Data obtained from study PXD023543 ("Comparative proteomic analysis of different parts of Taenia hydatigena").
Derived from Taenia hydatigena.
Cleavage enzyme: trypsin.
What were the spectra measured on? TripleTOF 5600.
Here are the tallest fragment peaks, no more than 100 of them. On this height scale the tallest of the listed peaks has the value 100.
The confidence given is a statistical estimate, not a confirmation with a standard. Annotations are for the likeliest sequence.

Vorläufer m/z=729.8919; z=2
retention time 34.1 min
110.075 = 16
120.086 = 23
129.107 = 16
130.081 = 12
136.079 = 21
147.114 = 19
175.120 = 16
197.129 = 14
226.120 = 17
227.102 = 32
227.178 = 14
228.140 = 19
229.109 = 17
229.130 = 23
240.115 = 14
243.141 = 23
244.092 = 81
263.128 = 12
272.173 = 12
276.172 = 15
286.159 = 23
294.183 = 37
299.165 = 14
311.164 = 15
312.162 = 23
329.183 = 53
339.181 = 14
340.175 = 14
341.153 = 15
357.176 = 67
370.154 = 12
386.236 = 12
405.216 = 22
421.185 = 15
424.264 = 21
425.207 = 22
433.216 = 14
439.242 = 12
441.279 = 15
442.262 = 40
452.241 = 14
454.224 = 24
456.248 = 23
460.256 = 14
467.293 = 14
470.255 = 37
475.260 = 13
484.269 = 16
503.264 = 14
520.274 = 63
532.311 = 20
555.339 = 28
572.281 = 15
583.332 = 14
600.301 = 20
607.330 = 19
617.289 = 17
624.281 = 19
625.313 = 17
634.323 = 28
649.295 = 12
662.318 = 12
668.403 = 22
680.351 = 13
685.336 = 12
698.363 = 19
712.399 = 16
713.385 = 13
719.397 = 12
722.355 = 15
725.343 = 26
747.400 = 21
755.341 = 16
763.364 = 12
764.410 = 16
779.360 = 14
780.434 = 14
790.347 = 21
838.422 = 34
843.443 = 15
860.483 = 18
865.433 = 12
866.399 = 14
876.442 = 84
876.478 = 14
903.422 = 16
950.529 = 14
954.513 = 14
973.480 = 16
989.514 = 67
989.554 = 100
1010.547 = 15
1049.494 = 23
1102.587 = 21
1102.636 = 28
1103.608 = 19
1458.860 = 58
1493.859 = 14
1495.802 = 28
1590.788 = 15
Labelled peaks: 147.114 y1; 294.183 y2; 520.274 y4; 634.323 y5; 747.400 y6; 876.442 y7; 989.514 y8; 1102.636 y9; 244.092 b3; 357.176 b4; 470.255 b5; 712.399 b7; 276.172 y2-H2O; 405.216 y3-H2O; 617.289 y5-NH3; 329.183 a4; 442.262 a5
Potential peptides:
1) AGDLILEINPEFK [0.99]
Modifications: none
Calculated mass: 1457.7766 Da
Intensity explained: 31%
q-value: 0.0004
Stretches of unproven order: A1-D3, P10-E11